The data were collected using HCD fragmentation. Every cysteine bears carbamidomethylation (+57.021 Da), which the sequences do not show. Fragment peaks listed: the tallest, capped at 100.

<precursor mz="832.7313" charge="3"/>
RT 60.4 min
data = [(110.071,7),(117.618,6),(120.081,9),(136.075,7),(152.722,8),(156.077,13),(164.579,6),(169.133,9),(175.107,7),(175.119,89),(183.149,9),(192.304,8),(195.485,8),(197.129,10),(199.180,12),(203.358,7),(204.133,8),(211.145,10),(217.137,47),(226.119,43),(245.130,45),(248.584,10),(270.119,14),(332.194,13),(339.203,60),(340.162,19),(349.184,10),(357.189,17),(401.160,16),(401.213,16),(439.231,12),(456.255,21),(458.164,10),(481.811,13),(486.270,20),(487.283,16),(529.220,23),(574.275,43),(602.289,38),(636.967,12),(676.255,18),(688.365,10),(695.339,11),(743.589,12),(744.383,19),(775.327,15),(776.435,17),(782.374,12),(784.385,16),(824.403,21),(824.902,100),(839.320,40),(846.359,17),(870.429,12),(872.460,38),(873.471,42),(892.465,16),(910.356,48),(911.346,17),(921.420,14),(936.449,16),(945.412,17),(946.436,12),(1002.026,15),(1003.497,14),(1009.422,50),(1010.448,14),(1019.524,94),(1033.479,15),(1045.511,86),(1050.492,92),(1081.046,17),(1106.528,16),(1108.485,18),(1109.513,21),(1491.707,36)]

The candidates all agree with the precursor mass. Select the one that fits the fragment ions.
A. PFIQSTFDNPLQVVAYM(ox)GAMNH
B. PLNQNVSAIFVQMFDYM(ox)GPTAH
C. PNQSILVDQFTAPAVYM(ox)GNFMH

Choice A, PFIQSTFDNPLQVVAYM(ox)GAMNH. Matched b and y fragment ions: 13 for A, 2 for B and 2 for C.

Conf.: near certain
Peak identities: 110.071 is imm. H | 120.081 is imm. F | 136.075 is imm. Y | 156.077 is y1 | 217.137 is a2 | 245.130 is b2 | 270.119 is y2 | 339.203 is int. PLQ | 401.160 is y3 | 486.270 is b4 | 529.220 is y5 | 676.255 is y6 | 839.320 is y7 | 846.359 is y8-CH4SO | 910.356 is y8 | 936.449 is b8 | 1009.422 is y9 | 1050.492 is b9 | 1108.485 is y10